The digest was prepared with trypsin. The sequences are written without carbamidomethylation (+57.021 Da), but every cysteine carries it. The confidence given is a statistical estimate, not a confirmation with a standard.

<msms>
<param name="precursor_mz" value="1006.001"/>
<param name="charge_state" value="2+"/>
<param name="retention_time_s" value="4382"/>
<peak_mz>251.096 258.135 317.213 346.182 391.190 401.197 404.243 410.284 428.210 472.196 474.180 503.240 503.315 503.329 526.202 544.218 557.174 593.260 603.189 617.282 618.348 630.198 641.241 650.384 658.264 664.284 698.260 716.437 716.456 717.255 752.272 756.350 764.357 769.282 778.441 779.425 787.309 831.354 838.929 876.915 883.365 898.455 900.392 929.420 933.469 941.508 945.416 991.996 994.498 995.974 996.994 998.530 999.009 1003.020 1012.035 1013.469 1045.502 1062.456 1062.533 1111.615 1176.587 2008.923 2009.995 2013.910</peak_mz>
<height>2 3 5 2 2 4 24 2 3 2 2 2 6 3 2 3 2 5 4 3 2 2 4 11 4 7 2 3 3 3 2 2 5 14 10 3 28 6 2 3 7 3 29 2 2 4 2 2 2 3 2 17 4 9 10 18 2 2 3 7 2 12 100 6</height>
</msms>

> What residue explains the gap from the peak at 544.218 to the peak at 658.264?
A gap of 114.046 fits asparagine (N), residue mass 114.043.

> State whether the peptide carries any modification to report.
None.

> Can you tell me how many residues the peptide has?
Number of residues: 18.

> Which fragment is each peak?
317.213 (y3 +LGK), 404.243 (y4 +S), 503.315 (y5 +V), 650.384 (y6 +F), 778.441 (y7 +Q), 941.508 (y8 +Y), 998.530 (y9 +G), 1111.615 (y10 +I), 544.218 (b5), 658.264 (b6 +N), 787.309 (b7 +E), 900.392 (b8 +I), 1013.469 (b9 +I), 526.202 (b5-18), 641.241 (b6-17), 769.282 (b7-18), 883.365 (b8-17), 996.994 (precursor-18^2)

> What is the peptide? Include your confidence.
- ALDEDNEIIGYQFVSLGK 99%

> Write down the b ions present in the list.
b5, b6, b7, b8 and b9.